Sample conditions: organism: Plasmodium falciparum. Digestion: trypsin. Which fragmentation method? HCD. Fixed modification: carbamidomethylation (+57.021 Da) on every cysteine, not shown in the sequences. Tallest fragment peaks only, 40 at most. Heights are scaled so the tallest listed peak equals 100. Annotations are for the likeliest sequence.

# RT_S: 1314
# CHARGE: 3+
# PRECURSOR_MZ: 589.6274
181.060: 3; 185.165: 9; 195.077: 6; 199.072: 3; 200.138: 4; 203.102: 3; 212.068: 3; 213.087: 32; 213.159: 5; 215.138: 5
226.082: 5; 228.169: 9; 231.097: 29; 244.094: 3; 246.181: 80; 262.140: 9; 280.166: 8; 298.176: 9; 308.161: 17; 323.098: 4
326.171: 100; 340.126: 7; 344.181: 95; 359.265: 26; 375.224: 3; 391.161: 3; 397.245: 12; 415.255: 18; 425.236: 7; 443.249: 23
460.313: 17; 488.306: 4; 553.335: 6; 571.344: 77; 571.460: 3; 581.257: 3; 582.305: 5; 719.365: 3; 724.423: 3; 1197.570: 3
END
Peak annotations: y2+ +DK 262.140 | y3+ +I 375.224 | y4+ +I 488.306 | y6+ +HV 724.423 | b2+ +EN 244.094 | b2-H2O+ 226.082 | b3-H2O+ 340.126
Call: ENNLNNENTHVIIDK
Chance of being right: 90%
PTMs: none | Monoisotopic mass: 1765.8595 Da | Intensity explained: 5% | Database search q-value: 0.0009